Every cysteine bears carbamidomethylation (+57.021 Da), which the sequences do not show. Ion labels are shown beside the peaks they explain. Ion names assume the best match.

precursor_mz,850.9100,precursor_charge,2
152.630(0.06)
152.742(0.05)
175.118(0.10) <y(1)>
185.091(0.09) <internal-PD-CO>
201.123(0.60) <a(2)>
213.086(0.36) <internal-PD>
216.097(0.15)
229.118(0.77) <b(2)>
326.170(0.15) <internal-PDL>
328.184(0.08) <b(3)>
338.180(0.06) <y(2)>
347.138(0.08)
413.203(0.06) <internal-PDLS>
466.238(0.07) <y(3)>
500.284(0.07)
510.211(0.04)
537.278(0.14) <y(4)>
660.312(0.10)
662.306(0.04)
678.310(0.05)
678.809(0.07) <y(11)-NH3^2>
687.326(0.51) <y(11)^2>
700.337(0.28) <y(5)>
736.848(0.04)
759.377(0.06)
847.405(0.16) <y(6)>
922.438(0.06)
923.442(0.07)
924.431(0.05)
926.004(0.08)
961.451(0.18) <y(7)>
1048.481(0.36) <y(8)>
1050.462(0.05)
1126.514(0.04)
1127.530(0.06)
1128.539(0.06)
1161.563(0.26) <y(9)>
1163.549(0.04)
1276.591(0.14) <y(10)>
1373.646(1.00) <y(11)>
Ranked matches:
- DLVPDLSNFYAQYR	99%
PTMs: none
Chemical formula: C78H113N19O24
Explained intensity: 81%
Backbone bonds with an ion: 12 of 13
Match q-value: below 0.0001
Likely co-fragmented peptide: SQMIYEIIDNSQGFYVCPVER, charge 3, m/z 850.06; its peaks: b(2) 216.097, b(3) 347.138, y(4) 500.284, y(5) 660.312, y(6) 759.377, y(7) 922.438

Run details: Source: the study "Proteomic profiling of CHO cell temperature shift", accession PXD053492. Sampled organism(s): Cricetulus griseus. Sample conditions: strain: CHO-K1 (monoclonal antibody producing); material: cells; medium: SFM-II; treatment: temperature shift to 31 °C. The enzyme used for digestion was trypsin. These are HCD spectra acquired on Orbitrap Eclipse.